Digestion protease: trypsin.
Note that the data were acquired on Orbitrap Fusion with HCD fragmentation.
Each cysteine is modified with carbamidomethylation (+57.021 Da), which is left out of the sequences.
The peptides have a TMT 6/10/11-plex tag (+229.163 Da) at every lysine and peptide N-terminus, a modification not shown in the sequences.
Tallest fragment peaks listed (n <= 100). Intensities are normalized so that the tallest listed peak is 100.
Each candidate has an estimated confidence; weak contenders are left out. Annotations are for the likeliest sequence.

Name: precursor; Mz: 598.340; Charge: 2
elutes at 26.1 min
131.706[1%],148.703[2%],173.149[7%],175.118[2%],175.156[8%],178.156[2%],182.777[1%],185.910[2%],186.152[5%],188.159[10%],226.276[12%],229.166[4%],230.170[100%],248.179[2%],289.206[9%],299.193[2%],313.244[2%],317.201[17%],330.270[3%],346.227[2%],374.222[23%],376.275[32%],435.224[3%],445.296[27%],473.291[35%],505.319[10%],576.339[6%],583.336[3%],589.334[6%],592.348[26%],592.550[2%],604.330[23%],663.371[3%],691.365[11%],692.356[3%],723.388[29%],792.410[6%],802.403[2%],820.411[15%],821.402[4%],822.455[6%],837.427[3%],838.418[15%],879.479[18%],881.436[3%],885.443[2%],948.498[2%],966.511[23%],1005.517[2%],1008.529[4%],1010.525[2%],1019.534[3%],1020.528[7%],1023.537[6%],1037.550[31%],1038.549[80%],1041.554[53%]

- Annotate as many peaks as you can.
  376.275 y1
505.319 y2
592.348 y3
723.388 y4
822.455 y5
879.479 y6
317.201 b1
374.222 b2
473.291 b3
604.330 b4
691.365 b5
820.411 b6
289.206 a1
346.227 a2
445.296 a3
576.339 a4
663.371 a5
792.410 a6
589.334 prec-H2O²⁺
230.170 whole tag

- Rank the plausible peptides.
  #1 SGVMSEK 99%

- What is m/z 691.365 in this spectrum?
  The m/z 691.365 peak is b5, meaning the first 5 residues (SGVMS), charge 1+.

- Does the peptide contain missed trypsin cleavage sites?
  Count: 0.

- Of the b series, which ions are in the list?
  b1, b2, b3, b4, b5 and b6.

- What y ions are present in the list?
  y1, y2, y3, y4, y5 and y6.